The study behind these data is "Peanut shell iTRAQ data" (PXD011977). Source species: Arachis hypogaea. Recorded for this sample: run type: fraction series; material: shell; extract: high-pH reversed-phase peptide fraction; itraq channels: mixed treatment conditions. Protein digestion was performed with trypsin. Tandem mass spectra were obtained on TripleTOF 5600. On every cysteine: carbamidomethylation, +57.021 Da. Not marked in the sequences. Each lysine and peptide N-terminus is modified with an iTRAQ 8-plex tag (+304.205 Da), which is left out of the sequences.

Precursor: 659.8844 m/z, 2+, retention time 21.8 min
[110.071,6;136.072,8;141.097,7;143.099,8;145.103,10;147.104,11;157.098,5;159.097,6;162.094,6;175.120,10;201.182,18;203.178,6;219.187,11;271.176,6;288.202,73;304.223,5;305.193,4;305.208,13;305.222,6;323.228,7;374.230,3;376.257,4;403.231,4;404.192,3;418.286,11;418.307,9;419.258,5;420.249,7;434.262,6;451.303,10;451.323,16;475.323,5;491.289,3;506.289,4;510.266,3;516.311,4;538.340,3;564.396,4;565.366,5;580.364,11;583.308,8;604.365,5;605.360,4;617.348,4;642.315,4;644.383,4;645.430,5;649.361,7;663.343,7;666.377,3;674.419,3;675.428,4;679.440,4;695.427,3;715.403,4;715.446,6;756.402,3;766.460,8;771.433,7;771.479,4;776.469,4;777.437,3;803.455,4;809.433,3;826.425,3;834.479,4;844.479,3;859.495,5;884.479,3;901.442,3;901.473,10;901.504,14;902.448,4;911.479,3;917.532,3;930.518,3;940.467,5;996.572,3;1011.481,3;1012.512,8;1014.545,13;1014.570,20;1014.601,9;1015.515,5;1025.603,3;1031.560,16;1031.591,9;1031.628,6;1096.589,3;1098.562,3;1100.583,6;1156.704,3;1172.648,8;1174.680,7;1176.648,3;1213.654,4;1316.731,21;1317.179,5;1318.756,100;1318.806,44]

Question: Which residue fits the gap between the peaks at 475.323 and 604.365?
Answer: The gap equals 129.042 and corresponds to glutamate (E), which has a residue mass of 129.043.

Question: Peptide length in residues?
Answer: A total of 9 residues.

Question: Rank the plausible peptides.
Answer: IGEAQLDLR - 0.99

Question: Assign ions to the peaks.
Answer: 175.120 (y1) | 271.176 (y2-NH3) | 288.202 (y2) | 403.231 (y3) | 475.323 (b2) | 516.311 (y4) | 604.365 (b3) | 644.383 (y5) | 715.403 (y6) | 803.455 (b5) | 826.425 (y7-H2O) | 901.473 (y8) | 1014.545 (b7-NH3) | 1031.560 (b7) | 1318.756 (precursor)

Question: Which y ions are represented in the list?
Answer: y1, y2, y3, y4, y5, y6 and y8.